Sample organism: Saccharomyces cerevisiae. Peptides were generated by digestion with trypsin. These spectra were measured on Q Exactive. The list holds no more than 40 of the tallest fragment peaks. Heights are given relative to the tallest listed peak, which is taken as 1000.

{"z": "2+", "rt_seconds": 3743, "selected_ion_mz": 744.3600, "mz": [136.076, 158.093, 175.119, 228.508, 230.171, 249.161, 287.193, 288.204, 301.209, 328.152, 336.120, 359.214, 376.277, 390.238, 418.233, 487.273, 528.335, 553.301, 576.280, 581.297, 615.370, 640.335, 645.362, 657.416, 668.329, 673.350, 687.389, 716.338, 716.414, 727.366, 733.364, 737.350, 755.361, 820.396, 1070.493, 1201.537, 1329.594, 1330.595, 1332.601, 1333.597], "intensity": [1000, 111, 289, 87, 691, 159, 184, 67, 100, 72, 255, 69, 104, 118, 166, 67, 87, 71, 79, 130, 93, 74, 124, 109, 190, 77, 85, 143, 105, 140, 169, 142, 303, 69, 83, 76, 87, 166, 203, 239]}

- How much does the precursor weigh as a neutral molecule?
  With 1.00728 as the proton mass, (m/z − 1.00728) × 2 = 1486.705 Da.

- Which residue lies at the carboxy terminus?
  It is arginine (R).

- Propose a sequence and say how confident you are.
  [+229.1629]-GMYSSPPGYGSR
Probability correct: 0.99
Competing matches: nothing close

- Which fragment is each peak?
  Y immonium (136.076), y_1-NH3 (158.093), y_1 (175.119), intact tag (230.171), b_1 (287.193), a_2 (390.238), b_2 (418.233), a_3 (553.301), b_3 (581.297), a_4 (640.335), b_4 (668.329), y_7-NH3 (716.338), a_5 (727.366), y_7 (733.364), b_5-H2O (737.350), b_5 (755.361), y_8 (820.396), y_10 (1070.493), y_11 (1201.537)

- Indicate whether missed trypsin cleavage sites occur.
  None.